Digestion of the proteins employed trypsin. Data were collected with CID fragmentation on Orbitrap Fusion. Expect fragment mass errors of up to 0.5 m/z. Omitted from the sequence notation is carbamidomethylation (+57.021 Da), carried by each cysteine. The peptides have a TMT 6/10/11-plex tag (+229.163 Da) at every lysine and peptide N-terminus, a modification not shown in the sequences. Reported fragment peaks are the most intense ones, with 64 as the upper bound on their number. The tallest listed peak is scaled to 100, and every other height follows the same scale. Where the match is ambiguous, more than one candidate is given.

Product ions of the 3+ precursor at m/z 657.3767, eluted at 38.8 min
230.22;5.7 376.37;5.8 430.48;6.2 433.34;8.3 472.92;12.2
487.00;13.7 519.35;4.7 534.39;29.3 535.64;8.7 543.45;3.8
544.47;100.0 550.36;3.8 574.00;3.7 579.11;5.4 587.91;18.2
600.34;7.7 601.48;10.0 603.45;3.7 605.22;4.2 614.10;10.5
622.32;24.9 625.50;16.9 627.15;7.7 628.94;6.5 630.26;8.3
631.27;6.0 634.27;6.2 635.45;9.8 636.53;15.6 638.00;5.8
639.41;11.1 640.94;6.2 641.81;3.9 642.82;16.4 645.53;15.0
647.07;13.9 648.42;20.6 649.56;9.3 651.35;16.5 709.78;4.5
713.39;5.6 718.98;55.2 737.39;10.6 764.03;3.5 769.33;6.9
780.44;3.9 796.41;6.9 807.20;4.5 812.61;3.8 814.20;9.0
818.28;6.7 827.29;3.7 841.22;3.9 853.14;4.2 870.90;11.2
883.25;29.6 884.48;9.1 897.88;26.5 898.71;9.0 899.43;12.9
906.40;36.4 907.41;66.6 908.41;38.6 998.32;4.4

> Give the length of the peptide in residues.
The peptide is 12 residues long.

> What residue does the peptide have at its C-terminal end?
It is lysine (K).

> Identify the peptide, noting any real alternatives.
- SKQGLDSFDTGK - very strong

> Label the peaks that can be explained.
376.37  y1
433.34  y2
487.00  b5++
534.39  y3
544.47  b6++
587.91  b7++
651.35  prec-H2O+++
718.98  b9++
769.33  b10++
796.41  y5

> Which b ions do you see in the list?
b5, b6, b7, b9 and b10.

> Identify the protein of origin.
Elongin-A (ELOA, Q14241), residues 341 to 352.

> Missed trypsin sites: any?
Yes: after K2 (1 in all).

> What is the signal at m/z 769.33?
m/z 769.33 = b10++; the first 10 residues (SKQGLDSFDT), charge 2+.